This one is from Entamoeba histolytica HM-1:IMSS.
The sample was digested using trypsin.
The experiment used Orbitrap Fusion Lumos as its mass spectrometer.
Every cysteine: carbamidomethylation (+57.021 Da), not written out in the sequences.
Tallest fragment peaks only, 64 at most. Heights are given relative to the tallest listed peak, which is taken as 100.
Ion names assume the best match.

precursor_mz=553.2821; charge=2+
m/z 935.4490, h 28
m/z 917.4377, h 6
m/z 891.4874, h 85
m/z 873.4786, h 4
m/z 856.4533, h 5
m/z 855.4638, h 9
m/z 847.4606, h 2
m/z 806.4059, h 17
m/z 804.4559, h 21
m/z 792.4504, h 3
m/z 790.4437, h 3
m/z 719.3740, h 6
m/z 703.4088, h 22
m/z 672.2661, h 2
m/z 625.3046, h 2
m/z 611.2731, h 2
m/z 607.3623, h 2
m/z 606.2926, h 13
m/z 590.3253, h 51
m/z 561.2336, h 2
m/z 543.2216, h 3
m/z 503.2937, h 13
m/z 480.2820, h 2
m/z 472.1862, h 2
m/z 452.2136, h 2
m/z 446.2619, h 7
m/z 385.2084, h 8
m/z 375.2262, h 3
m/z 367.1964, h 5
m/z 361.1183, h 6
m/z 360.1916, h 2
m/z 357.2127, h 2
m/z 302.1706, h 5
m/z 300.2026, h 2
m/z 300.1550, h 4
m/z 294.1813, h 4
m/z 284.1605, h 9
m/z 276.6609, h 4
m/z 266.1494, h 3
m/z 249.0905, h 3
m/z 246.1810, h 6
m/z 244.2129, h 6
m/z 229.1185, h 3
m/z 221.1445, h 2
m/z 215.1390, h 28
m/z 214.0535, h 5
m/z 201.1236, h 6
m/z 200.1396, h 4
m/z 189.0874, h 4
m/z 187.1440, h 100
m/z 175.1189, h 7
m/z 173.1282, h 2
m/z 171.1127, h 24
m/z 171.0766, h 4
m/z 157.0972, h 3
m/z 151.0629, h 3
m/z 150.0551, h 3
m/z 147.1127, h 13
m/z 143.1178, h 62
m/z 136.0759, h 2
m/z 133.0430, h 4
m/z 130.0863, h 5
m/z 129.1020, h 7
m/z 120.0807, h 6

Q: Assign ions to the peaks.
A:
y1: 147.1127
y2: 246.1810
y3: 375.2262
y4: 446.2619
y5: 606.2926
y6: 719.3740
y6²⁺: 360.1916
y7: 806.4059
y8: 935.4490
b2: 171.1127
b3: 300.1550
y1-H2O: 129.1020
y1-NH3: 130.0863
y3-H2O: 357.2127
y8-H2O: 917.4377
a2: 143.1178
internal CAE: 361.1183
imm(C(cam)): 133.0430

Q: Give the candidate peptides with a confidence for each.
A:
- AVESLCAEVK (almost certain)

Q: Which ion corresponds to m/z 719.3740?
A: It is y6 at m/z 719.3740: the last 6 residues (LCAEVK), charge 1+.